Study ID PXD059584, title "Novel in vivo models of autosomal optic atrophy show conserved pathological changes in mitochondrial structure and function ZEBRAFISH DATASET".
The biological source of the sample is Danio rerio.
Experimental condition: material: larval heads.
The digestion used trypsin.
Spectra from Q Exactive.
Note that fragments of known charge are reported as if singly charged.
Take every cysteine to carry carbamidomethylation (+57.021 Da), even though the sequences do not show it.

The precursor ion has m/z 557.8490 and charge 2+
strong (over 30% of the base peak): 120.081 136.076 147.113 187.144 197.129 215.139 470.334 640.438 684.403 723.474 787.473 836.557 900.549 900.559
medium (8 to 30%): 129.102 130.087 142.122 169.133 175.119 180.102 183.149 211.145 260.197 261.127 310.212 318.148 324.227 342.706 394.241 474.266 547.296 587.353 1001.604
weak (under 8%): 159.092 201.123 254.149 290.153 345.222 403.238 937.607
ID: ITLM(+15.99)GIPILK
Confidence: 99%
Mods: oxidation on M4 | Molecular formula: C52H95N11O13S | Share of listed intensity explained: 65% | Backbone bonds with an ion: 7 of 9 | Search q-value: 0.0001 | Protein: Agrin (agrn, A0A8M9PKT2) | Protein positions: 1786-1795 | Organism: Danio rerio | Observed mass: 1113.683 Da | Residues the ladder does not order: G5-I6, P7-I8
Annotation: 129.102 -> y_1-18, 130.087 -> y_1-17, 147.113 -> y_1, 183.149 -> IP-28 internal, 187.144 -> a_2, 197.129 -> b_2-18, 211.145 -> IP internal, 215.139 -> b_2, 260.197 -> y_2, 261.127 -> LM(+15.99) internal, 310.212 -> b_3-18, 318.148 -> LM(+15.99)G internal, 324.227 -> IPI internal, 394.241 -> y_7^2, 470.334 -> y_4, 640.438 -> y_6, 723.474 -> y_7-64, 787.473 -> y_7, 836.557 -> y_8-64, 900.559 -> y_8, 937.607 -> y_9-64, 1001.604 -> y_9